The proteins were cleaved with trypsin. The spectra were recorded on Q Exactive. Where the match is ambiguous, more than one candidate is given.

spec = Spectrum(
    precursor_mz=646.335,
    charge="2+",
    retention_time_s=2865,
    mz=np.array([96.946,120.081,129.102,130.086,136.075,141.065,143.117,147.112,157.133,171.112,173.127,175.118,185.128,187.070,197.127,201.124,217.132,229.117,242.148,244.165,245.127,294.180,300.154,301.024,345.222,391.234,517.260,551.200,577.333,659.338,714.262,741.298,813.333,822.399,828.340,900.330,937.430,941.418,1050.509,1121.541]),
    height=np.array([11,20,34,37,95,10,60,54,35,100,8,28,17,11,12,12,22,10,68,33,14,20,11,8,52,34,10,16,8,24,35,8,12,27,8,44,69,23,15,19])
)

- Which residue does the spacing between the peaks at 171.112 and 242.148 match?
  The distance between the peaks is 71.036, which fits the residue mass of alanine (A), 71.037.

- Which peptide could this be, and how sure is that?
  AVAIDYAQDGIR [0.99]

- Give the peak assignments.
  175.12 y1, 345.22 y3, 659.34 y6, 822.40 y7, 937.43 y8, 1050.51 y9, 1121.54 y10, 171.11 b2, 242.15 b3, 143.12 a2, 157.13 internal AI-CO, 185.13 internal AI, 201.12 internal ID-CO, 229.12 internal ID, 300.15 internal AID, 136.08 immonium Y